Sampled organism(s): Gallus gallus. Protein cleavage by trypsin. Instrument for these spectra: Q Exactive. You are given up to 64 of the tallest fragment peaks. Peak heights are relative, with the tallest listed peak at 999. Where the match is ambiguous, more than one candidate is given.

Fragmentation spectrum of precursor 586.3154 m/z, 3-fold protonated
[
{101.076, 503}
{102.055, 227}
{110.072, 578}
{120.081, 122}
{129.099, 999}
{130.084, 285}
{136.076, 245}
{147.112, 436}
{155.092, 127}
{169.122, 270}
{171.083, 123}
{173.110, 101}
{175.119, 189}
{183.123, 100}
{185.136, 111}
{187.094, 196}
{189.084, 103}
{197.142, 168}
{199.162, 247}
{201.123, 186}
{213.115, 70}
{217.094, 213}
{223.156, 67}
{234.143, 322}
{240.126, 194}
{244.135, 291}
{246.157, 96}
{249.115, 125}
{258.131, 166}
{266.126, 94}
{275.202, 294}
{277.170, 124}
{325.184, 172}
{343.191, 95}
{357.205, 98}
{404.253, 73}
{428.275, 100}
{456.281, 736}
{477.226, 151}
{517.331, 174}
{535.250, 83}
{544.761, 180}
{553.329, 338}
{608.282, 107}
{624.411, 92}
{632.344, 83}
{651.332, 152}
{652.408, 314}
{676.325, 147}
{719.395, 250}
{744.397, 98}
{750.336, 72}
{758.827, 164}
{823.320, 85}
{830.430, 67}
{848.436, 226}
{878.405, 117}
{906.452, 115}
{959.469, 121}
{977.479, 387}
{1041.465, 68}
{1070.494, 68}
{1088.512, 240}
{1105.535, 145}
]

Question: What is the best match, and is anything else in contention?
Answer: KDVLPVQEESDLEKK
Match confidence: confident

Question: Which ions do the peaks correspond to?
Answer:
m/z 102.055: imm. E
m/z 130.084: y1-NH3
m/z 147.112: y1
m/z 277.170: b5++
m/z 325.184: b3-H2O
m/z 343.191: b3
m/z 404.253: y3
m/z 456.281: b4
m/z 517.331: y4
m/z 544.761: y9-NH3++
m/z 553.329: b5
m/z 624.411: a6
m/z 651.332: y11++
m/z 652.408: b6
m/z 719.395: y6
m/z 830.430: y7-H2O
m/z 848.436: y7
m/z 959.469: y8-H2O
m/z 977.479: y8
m/z 1088.512: y9-NH3
m/z 1105.535: y9

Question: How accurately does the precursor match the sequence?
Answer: Theoretical m/z 586.3158; mass error -0.6 ppm.

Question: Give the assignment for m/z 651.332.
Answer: Ion: y11++. m/z: 651.332. Corresponds to the last 11 residues (PVQEESDLEKK), charge 2+.

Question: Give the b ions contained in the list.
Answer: b3, b4, b5 and b6.

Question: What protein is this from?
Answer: Cytoplasmic dynein 1 intermediate chain 2 (DYNC1I2, A0A8V0ZRT5), residues 41 to 55 (shared; other genes: 1).